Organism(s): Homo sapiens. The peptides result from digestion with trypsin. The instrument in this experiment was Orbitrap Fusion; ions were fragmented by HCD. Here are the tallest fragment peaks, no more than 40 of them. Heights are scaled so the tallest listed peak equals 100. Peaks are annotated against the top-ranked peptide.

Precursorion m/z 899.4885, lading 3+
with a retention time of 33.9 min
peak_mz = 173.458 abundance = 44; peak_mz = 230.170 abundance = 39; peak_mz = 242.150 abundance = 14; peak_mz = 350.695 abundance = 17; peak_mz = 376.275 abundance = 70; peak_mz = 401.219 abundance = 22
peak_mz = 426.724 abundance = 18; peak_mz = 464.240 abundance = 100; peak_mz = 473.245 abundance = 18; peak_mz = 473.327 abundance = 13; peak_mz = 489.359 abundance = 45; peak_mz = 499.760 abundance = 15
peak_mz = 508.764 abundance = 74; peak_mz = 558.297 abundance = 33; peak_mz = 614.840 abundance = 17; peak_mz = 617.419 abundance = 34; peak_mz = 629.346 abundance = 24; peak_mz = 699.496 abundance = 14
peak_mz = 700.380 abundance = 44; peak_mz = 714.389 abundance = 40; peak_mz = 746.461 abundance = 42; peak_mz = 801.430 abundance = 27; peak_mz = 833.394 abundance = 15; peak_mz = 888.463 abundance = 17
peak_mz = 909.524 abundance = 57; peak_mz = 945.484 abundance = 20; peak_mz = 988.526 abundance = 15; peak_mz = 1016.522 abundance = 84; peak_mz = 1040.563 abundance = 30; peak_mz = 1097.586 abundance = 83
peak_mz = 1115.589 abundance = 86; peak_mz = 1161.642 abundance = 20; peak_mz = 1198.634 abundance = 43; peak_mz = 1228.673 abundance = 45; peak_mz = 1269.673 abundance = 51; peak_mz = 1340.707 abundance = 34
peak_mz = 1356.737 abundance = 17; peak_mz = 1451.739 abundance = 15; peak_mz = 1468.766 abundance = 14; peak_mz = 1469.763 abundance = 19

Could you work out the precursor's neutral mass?
(m/z − 1.00728) × 3 = 2695.444 Da.

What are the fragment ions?
- y1, 376.275
- y2, 489.359
- y3, 617.419
- y4, 746.461
- y5, 909.524
- y6, 1040.563
- y7, 1097.586
- y8, 1198.634
- y9, 1269.673
- y10, 1340.707
- y11, 1468.766
- b5, 629.346
- b6, 700.380
- b7, 801.430
- b8, 888.463
- b9, 945.484
- b10, 1016.522
- b11, 1115.589
- b12, 1228.673
- b13, 1356.737
- y11-NH3, 1451.739
- a10, 988.526
- int. LQ, 242.150
- cleaved tag, 230.170
- y11 iso1, 1469.763

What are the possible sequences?
#1 (tmt)-SSGPAATSGAVLQAATGMYEQLK(tmt) (0.99)

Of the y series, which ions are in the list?
y1, y2, y3, y4, y5, y6, y7, y8, y9, y10 and y11.

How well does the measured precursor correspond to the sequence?
+6.7 ppm, based on a calculated m/z of 899.4825.